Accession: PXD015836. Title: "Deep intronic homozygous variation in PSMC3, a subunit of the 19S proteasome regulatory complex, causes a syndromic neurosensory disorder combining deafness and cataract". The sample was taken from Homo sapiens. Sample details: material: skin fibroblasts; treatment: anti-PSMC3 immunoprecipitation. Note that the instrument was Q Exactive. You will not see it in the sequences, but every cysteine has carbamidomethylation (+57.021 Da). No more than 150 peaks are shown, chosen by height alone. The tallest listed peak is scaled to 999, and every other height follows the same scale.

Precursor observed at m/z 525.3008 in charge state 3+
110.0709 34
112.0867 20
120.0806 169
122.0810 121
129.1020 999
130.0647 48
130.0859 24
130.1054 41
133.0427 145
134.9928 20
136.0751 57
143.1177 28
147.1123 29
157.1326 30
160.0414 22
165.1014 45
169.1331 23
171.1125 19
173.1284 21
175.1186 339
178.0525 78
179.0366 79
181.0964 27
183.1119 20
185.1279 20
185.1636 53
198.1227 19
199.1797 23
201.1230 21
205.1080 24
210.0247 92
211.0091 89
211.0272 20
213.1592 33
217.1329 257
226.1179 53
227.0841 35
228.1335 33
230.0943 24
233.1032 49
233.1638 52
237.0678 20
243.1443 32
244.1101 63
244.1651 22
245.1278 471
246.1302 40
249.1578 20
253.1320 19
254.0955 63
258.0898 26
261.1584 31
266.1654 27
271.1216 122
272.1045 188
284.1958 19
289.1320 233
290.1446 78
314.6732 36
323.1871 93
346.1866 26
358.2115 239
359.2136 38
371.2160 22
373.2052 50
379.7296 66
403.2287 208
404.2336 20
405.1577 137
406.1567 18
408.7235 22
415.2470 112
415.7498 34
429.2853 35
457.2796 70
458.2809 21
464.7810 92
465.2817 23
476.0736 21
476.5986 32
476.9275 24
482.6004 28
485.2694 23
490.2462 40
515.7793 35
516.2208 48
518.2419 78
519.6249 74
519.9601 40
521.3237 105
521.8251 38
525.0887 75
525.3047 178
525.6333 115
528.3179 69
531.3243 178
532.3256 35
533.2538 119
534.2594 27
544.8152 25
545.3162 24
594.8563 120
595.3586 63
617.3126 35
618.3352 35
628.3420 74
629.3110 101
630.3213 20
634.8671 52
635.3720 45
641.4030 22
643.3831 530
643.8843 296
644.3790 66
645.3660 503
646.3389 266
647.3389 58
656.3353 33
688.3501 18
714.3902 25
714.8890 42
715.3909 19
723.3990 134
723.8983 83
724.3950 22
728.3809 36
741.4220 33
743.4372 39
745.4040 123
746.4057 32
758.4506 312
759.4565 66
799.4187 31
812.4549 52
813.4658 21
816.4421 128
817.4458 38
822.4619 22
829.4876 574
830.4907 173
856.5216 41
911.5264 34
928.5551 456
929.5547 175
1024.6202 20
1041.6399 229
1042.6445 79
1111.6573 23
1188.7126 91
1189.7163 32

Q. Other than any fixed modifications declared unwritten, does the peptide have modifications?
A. No, nothing to report.

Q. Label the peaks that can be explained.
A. 829.4876 y_7 | 643.3831 y_11^2+ | 645.3660 y_5 | 245.1278 PF internal | 928.5551 y_8 | 175.1186 y_1 | 758.4506 y_6 | 643.8843 y_11^2+ 13C | 646.3389 b_5 | 217.1329 PF-CO internal | 358.2115 PFI internal | 289.1320 b_2 | 1041.6399 y_9 | 403.2287 y_3 | 272.1045 b_2-NH3 | 525.3047 precursor^3+ | 531.3243 y_4 | 929.5547 y_8 13C | 830.4907 y_7 13C | 120.0806 imm. F | 133.0427 imm. C(cam) | 405.1577 CPF internal | 723.3990 y_12^2+ | 816.4421 b_7 | 745.4040 b_6 | 271.1216 b_2-H2O | 594.8563 y_10^2+ | 533.2538 b_4 | 525.6333 precursor^3+ 13C | 415.2470 y_7^2+ | 521.3237 y_9^2+ | 629.3110 b_5-NH3 | 323.1871 y_5^2+ | 464.7810 y_8^2+ | 1188.7126 y_10 | 723.8983 y_12^2+ 13C | 1042.6445 y_9 13C | 290.1446 y_2 | 518.2419 CPFI internal | 519.6249 precursor-NH3^3+ | 457.2796 PFIV internal | 528.3179 PFIVA internal | 644.3790 y_11^2+ 13C2 | 379.7296 y_6^2+ | 759.4565 y_6 13C | 595.3586 y_10^2+ 13C | 647.3389 b_5 13C | 185.1636 IV-CO internal | 634.8671 y_11-NH3^2+ | 812.4549 y_7-NH3 | 233.1638 FI-CO internal | 373.2052 b_6^2+ | 516.2208 b_4-NH3 | 635.3720 y_11-NH3^2+ 13C | 714.8890 y_12-NH3^2+ | 519.9601 precursor-NH3^3+ 13C | 246.1302 PF internal 13C | 521.8251 y_9^2+ 13C | 817.4458 b_7 13C | 359.2136 PFI internal 13C | 728.3809 b_6-NH3 | 532.3256 y_4 13C | 618.3352 a_5 | 415.7498 y_7^2+ 13C | 213.1592 IV internal | 741.4220 y_6-NH3 | 228.1335 LN internal | 746.4057 b_6 13C | 243.1443 NK internal | 1189.7163 y_10 13C | 261.1584 FI internal | 799.4187 b_7-NH3 | 157.1326 AL-CO internal | 143.1177 VA-CO internal | 482.6004 y_12^3+ | 534.2594 b_4 13C | 266.1654 y_4^2+ | 258.0898 CP internal | 714.3902 y_12-H2O^2+ | 230.0943 CP-CO internal | 465.2817 y_8^2+ 13C | 408.7235 b_7^2+ | 371.2160 y_6-NH3^2+ | 641.4030 PFIVAL internal | 724.3950 y_12^2+ 13C2 | 458.2809 PFIV internal 13C | 813.4658 y_7-NH3 13C | 1024.6202 y_9-NH3 | 630.3213 b_5-NH3 13C | 185.1279 AL internal | 404.2336 y_3 13C | 112.0867 imm. R-NH3 | 171.1125 VA internal | 715.3909 y_12-NH3^2+ 13C | 284.1958 IVA internal | 406.1567 CPF internal 13C

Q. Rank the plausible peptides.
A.
1. KCPFIVALNKIDR - 99%